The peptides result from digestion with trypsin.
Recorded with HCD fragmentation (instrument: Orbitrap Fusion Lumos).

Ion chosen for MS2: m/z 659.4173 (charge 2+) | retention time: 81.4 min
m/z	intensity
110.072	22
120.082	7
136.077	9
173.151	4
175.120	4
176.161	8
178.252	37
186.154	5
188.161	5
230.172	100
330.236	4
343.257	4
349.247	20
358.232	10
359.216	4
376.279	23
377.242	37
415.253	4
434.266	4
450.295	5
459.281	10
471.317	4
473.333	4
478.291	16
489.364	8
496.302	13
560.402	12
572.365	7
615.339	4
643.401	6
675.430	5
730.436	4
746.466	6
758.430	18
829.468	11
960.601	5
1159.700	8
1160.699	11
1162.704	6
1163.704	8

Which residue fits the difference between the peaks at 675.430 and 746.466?
Difference 71.036, in line with alanine (A) (residue mass 71.037).

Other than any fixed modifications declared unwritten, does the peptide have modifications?
Yes, it is modified: a TMT 6/10/11-plex tag on the N-terminus and a TMT 6/10/11-plex tag on K8.

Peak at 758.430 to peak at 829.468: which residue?
With a residue mass of 71.037, alanine (A) matches the gap of 71.038.

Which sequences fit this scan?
{"(tmt)-QTIADALK(tmt)": "99%"}

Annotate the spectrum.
[(230.172, "cleaved tag"), (330.236, "a1+"), (358.232, "b1+"), (376.279, "y1+"), (459.281, "b2+"), (489.364, "y2+"), (560.402, "y3+"), (572.365, "b3+"), (643.401, "b4+"), (675.430, "y4+"), (730.436, "a5+"), (746.466, "y5+"), (758.430, "b5+"), (829.468, "b6+"), (960.601, "y7+")]